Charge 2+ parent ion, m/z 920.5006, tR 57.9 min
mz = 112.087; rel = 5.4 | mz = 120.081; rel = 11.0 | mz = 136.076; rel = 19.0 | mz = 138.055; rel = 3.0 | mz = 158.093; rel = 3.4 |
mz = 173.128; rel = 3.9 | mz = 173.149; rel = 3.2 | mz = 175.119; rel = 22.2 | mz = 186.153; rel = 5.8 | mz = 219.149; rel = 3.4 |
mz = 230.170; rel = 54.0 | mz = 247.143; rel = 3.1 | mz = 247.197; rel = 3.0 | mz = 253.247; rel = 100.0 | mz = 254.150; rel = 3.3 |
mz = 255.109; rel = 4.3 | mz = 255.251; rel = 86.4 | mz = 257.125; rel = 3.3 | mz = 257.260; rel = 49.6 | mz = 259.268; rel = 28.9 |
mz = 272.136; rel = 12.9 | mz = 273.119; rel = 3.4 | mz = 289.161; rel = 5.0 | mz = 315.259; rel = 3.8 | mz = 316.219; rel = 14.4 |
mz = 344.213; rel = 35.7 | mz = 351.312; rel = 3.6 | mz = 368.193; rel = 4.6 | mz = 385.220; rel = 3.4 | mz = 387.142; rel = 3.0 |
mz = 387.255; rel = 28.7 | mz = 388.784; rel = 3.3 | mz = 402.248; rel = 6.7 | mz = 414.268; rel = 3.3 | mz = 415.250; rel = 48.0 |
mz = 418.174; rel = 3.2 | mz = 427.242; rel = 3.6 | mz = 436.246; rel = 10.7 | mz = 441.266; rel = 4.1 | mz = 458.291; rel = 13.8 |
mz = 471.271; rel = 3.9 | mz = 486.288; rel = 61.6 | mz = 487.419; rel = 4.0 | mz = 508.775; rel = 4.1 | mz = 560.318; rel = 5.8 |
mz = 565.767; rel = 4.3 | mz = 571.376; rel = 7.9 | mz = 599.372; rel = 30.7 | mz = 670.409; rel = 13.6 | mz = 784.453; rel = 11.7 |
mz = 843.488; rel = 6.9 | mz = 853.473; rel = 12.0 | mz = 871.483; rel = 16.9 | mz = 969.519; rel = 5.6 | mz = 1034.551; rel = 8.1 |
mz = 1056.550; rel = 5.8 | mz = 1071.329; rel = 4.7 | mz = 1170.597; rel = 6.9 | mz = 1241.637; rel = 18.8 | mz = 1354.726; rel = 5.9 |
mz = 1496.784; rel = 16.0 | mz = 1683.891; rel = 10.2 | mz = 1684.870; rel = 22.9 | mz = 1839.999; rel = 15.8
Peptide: [+229.1629]-NAAIANSYFVASINR
Posterior probability: 99%
Next best: none close
Mods: a TMT 6/10/11-plex tag on the N-terminus; Chemical formula: C79[13C]4H131N22[15N]O24; Precursor error: +1.3 ppm; Cleavages seen: 12 of 14; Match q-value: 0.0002; Organism: Pisum sativum; Order not shown by the fragments: F9-V10, A11-S12
Ions assigned: 112.087 = Imm-R-NH3 | 120.081 = Imm-F | 136.076 = Imm-Y | 158.093 = y1-NH3 | 175.119 = y1 | 219.149 = int FV-CO | 230.170 = tag ion | 247.143 = int FV | 255.109 = int ANS-H2O | 272.136 = y2-NH3 | 273.119 = int ANS | 289.161 = y2 | 316.219 = a1 | 344.213 = b1 | 385.220 = y3-NH3 | 387.255 = a2 | 402.248 = y3 | 415.250 = b2 | 458.291 = a3 | 471.271 = y4-H2O | 486.288 = b3 | 560.318 = y5 | 571.376 = a4 | 599.372 = b4 | 670.409 = b5 | 784.453 = b6 | 843.488 = a7 | 853.473 = b7-H2O | 871.483 = b7 | 969.519 = y8 | 1034.551 = b8 | 1056.550 = y9 | 1170.597 = y10 | 1241.637 = y11 | 1354.726 = y12 | 1496.784 = y14 | 1839.999 = prec

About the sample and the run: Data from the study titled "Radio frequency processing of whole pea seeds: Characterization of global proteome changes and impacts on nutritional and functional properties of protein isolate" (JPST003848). Sample species: Lathyrus oleraceus subsp. oleraceus. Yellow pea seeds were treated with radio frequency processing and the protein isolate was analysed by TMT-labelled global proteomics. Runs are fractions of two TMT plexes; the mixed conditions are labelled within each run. The enzyme used for digestion was trypsin. Analysis was carried out on Q Exactive.